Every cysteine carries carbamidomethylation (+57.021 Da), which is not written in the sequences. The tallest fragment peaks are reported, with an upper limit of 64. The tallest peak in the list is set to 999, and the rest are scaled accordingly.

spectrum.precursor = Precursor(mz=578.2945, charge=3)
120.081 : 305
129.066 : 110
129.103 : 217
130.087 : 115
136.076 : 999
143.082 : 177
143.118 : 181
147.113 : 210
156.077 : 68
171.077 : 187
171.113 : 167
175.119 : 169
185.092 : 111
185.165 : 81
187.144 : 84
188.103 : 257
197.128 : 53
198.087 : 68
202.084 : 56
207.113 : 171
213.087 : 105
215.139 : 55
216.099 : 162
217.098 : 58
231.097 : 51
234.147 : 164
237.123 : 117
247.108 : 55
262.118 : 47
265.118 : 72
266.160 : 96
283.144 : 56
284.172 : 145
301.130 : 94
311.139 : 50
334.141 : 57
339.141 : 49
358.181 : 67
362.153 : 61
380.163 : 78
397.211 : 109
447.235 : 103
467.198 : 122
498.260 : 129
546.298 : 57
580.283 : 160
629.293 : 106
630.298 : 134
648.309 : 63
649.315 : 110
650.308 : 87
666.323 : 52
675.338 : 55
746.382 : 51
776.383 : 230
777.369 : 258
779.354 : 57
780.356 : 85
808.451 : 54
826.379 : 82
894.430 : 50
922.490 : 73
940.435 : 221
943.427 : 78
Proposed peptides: {"SNHQLYTLTEVYHK": 0.99}
Modifications: none
Precursor error: +2.1 ppm
From protein: Proton-coupled zinc antiporter SLC30A9, mitochondrial (slc-30a9, Q3V5J4)
Taxon: Caenorhabditis elegans
Residues whose order the peaks leave open: S1-N2, Y6-L8
Peak labels: 129.103 -> y1-H2O, 130.087 -> y1-NH3, 136.076 -> imm(Y), 147.113 -> y1, 202.084 -> b2, 266.160 -> y2-H2O, 284.172 -> y2, 339.141 -> b3, 447.235 -> y3, 467.198 -> b4, 546.298 -> y4, 580.283 -> b5, 675.338 -> y5, 776.383 -> y6, 826.379 -> b7-H2O

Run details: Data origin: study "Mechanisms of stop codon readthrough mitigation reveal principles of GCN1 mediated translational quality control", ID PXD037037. Organisms in this study: Caenorhabditis elegans and Homo sapiens. Proteins were subjected to digestion with trypsin. Mass spectrometer: Q Exactive HF. Fragmentation method: HCD.